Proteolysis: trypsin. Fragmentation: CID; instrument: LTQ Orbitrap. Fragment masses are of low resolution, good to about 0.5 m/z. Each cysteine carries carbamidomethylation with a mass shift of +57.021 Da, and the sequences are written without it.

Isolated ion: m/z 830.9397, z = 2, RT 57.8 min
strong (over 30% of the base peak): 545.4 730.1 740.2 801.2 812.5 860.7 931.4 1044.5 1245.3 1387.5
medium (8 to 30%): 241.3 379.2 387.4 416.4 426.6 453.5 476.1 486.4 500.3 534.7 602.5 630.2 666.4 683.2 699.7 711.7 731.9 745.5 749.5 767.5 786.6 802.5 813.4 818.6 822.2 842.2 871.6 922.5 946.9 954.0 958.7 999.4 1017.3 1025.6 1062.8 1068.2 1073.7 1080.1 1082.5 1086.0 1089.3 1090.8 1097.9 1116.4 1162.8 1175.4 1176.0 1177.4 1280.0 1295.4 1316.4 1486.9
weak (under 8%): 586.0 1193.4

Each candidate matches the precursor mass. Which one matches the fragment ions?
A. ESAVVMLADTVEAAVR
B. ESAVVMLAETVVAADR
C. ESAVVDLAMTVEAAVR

A - ESAVVMLADTVEAAVR.

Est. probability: 0.90
Annotation:
931.4  y9+
801.2  b8+
1387.5  b14+
860.7  y8+
1245.3  b12+
730.1  b7+
545.4  y5+
1044.5  y10+
1316.4  b13+
1175.4  y11+
999.4  b10-H2O+
1116.4  b11+
842.2  y8-H2O+
745.5  y7+
1017.3  b10+